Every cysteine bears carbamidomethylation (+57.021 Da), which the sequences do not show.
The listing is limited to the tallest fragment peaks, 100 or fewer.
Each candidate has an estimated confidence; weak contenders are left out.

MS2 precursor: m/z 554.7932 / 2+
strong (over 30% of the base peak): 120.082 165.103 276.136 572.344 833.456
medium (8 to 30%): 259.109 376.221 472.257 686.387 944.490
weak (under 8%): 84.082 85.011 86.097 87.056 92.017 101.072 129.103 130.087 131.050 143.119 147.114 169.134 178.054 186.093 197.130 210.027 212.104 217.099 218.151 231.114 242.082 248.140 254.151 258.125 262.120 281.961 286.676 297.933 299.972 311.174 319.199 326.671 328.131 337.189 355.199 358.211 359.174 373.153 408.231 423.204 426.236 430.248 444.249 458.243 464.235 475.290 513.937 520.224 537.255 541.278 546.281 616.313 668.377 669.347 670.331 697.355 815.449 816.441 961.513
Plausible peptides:
- FQFNPVGTAK	very strong, 99%
Calculated mass: 1107.5713 Da
Mass error: +0.5 ppm
Bonds covered: 9 of 9
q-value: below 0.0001
Measured neutral mass: 1107.572 Da
Assignments: 84.08 immonium K-NH3; 87.06 immonium N; 101.07 immonium Q; 120.08 immonium F; 129.10 y1-H2O; 130.09 y1-NH3; 147.11 y1; 169.13 int. PV-CO; 197.13 int. PV; 212.10 int. NP; 218.15 y2; 248.14 a2; 254.15 int. PVG; 258.13 b2-H2O; 259.11 b2-NH3; 262.12 int. FN; 276.14 b2; 286.68 y6++; 311.17 int. NPV; 319.20 y3; 355.20 int. PVGT; 358.21 y4-H2O; 359.17 int. FNP; 376.22 y4; 408.23 y8-H2O++; 423.20 b3; 426.24 int. PVGTA; 458.24 int. FNPV; 472.26 y9-H2O++; 475.29 y5; 520.22 b4-NH3; 546.28 parent-NH3++; 572.34 y6; 668.38 y7-H2O; 686.39 y7; 815.45 y8-H2O; 833.46 y8; 944.49 y9-NH3; 961.51 y9

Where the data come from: Proteolysis: trypsin. Instrument = Q Exactive.